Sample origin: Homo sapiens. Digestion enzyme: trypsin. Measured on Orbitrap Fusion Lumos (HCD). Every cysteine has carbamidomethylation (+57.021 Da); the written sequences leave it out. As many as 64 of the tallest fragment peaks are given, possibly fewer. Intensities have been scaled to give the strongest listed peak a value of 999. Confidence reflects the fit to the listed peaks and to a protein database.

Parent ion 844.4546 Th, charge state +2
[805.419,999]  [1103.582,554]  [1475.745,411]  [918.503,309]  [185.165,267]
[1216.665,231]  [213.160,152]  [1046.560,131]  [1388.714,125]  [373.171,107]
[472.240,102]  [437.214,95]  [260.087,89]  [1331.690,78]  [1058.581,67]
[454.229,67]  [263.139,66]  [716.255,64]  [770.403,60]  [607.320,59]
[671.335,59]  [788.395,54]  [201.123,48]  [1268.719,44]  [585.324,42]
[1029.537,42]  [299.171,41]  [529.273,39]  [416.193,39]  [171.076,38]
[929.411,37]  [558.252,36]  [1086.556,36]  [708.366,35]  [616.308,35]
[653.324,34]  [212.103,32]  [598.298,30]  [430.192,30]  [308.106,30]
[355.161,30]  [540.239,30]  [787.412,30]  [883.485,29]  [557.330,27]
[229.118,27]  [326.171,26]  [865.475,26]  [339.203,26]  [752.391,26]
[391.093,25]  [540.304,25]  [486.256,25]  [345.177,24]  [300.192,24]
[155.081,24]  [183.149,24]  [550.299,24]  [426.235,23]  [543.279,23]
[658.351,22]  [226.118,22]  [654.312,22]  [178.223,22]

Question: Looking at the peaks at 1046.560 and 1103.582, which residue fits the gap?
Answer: Subtraction gives 57.022, which matches the residue mass of glycine (G) (57.021).

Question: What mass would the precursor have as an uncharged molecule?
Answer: 1686.895 Da, obtained as 2 × (m/z − 1.00728).

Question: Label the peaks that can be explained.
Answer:
* 437.21 = y3 +RDF
* 550.30 = y4 +I
* 607.32 = y5 +G
* 708.37 = y6 +T
* 805.42 = y7 +P
* 918.50 = y8 +L
* 1046.56 = y9 +Q
* 1103.58 = y10 +G
* 1216.67 = y11 +L
* 1331.69 = y12 +D
* 1388.71 = y13 +G
* 1475.75 = y14 +S
* 213.16 = b2 +VL
* 300.19 = b3 +S
* 472.24 = b5 +GD
* 585.32 = b6 +L
* 770.40 = b8 +GQ
* 883.49 = b9 +L
* 787.41 = y7-H2O
* 788.40 = y7-NH3
* 1029.54 = y9-NH3
* 1086.56 = y10-NH3
* 339.20 = b4-H2O
* 454.23 = b5-H2O
* 752.39 = b8-H2O
* 865.48 = b9-H2O
* 185.17 = a2
* 557.33 = a6
* 201.12 = int LS
* 229.12 = int DL
* 260.09 = int SGD
* 299.17 = int LGQ
* 373.17 = int LSGD

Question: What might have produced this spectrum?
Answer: VLSGDLGQLPTGIRDF
P(correct): 99%

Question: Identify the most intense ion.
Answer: The peak at m/z 805.419 is y7: the last 7 residues (PTGIRDF), charge 1+.

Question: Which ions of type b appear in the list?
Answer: b2, b3, b5, b6, b8 and b9.

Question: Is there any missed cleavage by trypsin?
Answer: 1 in total, after R14.

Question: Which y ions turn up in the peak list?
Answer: y3, y4, y5, y6, y7, y8, y9, y10, y11, y12, y13 and y14.